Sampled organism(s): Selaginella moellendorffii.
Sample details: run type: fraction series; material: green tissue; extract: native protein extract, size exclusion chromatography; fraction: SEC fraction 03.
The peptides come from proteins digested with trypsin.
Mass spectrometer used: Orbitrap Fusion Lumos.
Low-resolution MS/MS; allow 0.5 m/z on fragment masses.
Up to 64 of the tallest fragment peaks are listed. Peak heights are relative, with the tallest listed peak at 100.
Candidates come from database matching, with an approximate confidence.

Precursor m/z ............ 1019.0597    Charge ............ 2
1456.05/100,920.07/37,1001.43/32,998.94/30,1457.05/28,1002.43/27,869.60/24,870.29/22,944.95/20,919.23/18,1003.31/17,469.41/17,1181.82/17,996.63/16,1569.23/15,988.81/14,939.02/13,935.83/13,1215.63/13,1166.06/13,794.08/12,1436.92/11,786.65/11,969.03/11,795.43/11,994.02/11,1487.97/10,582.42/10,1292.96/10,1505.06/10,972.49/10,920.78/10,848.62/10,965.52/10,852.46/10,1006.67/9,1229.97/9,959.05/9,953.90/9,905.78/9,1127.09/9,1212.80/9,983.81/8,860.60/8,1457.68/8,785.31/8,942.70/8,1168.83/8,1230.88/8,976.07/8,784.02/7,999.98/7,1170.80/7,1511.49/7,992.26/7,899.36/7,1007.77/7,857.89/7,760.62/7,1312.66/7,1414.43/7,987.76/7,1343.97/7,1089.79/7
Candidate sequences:
1. INQIIPEGGFVGNLNNLPK (fairly high, 90%)
Modified residues: none
Monoisotopic mass: 2036.1055 Da
Matched intensity: 31%
Precursor neutral mass: 2036.105 Da
Order not shown by the fragments: I1-I4, P6-E7, G8-F10, G12-K19
Peak annotations:
- 469.41: b4
- 582.42: b5
- 785.31: y15(2+)
- 848.62: b8-NH3
- 869.60: y8
- 905.78: b9-NH3 or y17(2+)
- 969.03: y9
- 1168.83: b11
- 1212.80: y12-NH3
- 1229.97: y12
- 1230.88: y12 M+1
- 1456.05: y14
- 1457.05: y14 M+1
- 1569.23: y15